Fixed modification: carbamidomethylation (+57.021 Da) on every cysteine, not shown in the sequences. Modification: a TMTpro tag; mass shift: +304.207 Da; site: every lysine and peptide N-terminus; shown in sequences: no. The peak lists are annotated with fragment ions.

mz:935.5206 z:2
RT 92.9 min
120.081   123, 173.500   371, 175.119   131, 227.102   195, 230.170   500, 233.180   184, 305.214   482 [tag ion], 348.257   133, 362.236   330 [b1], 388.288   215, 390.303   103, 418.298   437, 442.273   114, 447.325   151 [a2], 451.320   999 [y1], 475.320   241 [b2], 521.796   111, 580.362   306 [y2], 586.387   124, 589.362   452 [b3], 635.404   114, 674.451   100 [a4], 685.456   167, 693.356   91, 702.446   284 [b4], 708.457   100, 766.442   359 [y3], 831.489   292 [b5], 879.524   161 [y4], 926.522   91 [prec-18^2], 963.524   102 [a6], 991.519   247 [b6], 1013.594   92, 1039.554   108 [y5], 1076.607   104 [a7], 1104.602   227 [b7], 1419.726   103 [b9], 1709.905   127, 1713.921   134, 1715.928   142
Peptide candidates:
1. GLNLECLWEK (confidence 99%)
PTMs: only the fixed ones
Precursor mass error: -2.6 ppm
Share of listed intensity explained: 58%
Backbone bonds with an ion: 9 of 9
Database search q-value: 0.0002
Order taken from the database: none

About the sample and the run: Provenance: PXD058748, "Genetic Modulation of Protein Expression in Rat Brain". Material from Rattus norvegicus was analysed. Recorded for this sample: material: whole brain. Digestion of the proteins employed trypsin. Fragment spectra were generated by HCD and measured on Orbitrap Fusion.